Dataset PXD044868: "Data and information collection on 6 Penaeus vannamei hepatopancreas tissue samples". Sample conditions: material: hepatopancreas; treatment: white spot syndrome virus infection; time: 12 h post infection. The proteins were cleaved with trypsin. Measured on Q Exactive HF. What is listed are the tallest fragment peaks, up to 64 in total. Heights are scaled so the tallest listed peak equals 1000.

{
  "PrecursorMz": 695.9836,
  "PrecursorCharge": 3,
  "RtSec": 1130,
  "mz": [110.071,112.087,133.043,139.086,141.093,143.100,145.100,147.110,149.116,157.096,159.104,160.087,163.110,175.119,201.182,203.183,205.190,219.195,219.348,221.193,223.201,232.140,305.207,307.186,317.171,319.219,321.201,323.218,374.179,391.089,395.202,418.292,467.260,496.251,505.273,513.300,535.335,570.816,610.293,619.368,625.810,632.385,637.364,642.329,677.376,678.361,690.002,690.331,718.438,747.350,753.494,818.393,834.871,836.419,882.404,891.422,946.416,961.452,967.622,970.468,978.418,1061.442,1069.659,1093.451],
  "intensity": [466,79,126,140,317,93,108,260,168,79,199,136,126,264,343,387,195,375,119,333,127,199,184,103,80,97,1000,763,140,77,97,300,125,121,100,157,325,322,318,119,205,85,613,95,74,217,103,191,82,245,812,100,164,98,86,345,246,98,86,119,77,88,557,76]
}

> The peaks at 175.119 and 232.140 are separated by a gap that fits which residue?
Here the gap is 57.021, a match for glycine (G) with its residue mass of 57.021.

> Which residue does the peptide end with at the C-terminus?
R, that is, arginine.

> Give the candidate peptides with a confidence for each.
(itraq8)-ISGGVC(cam)DDC(cam)AHNTYGR
Match confidence: confident

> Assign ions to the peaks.
  110.071 H immonium
  610.293 y5
  418.292 b1
  175.119 y1
  747.350 y6
  232.140 y2
  374.179 y6^2
  133.043 C(cam) immonium
  496.251 y4
  619.368 b4
  818.393 y7
  395.202 y3
  718.438 b5
  112.087 R-17 immonium
  978.418 y8
  1093.451 y9